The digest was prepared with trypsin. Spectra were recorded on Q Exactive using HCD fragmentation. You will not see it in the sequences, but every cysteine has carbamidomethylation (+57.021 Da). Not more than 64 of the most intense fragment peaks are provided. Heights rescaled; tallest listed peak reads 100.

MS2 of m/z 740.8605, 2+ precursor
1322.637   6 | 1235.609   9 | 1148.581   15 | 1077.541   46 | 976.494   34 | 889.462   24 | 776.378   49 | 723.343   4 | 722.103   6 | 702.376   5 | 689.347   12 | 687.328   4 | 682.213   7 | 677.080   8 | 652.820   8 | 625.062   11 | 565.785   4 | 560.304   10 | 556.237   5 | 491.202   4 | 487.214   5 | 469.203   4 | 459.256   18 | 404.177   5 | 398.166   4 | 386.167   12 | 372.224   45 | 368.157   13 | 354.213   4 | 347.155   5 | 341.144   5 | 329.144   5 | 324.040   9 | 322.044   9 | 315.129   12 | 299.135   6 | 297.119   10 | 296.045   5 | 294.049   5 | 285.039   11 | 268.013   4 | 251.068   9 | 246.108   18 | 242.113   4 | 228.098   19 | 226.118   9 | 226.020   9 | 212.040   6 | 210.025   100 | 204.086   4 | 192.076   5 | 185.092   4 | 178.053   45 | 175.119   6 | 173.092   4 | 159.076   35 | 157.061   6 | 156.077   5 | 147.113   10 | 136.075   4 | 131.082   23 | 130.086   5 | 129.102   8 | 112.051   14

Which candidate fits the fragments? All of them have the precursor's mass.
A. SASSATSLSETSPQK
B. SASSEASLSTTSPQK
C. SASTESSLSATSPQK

Option A: SASSATSLSETSPQK.

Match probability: 99%
Assignments:
ion	m/z
y1-H2O	129.102
y1-NH3	130.086
a2	131.082
y1	147.113
b2	159.076
int(AT)	173.092
int(SP)	185.092
int(PQ)	226.118
b3-H2O	228.098
b3	246.108
b4-H2O	315.129
int(SSAT)	347.155
y3-H2O	354.213
y3	372.224
b5-H2O	386.167
b5	404.177
y4	459.256
b6-H2O	487.214
y5	560.304
y11-H2O^2	565.785
y13-H2O^2	652.820
b8-H2O	687.328
y6	689.347
y7	776.378
y8	889.462
y9	976.494
y10	1077.541
y11	1148.581
y12	1235.609
y13	1322.637